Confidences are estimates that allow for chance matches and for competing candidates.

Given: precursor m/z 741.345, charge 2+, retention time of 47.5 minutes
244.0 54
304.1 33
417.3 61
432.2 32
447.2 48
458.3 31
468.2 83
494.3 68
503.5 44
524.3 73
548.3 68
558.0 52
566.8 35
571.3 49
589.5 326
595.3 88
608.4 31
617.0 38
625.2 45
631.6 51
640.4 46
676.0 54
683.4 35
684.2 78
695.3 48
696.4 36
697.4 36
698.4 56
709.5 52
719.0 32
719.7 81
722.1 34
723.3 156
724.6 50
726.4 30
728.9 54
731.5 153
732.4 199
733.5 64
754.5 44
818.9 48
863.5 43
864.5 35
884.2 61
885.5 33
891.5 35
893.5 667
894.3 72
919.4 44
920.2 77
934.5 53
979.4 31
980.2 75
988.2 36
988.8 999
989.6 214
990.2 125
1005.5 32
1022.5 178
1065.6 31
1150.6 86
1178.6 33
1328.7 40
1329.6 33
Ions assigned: 417.3: y3 | 432.2: a4 | 548.3: y4 | 571.3: b5-H2O | 589.5: b5 | 640.4: y10 2+ | 695.3: y5 | 732.4: p-H2O 2+ | 893.5: y7 | 894.3: y7 isotope | 934.5: b8 | 1005.5: y8-NH3 | 1022.5: y8 | 1065.6: b9 | 1150.6: y9 | 1178.6: b10
Peptide: MAEQEPTFMIER (prob. 0.99)
Molecular formula: C63H100N16O21S2
Calculated mass: 1480.6690 Da
Explained intensity: 35%
Backbone bonds with an ion: 8 of 11
Protein: Protein-export chaperone SecB (BAE27_08420, A0A1E7YT00)
Organism: Acidithiobacillus caldus

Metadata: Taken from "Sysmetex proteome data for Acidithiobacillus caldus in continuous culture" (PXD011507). The sample material stems from Acidithiobacillus caldus. Digestion enzyme: trypsin. Spectra were acquired by CID fragmentation; the instrument was LTQ Orbitrap Elite. Fragment tolerance: 0.5 m/z.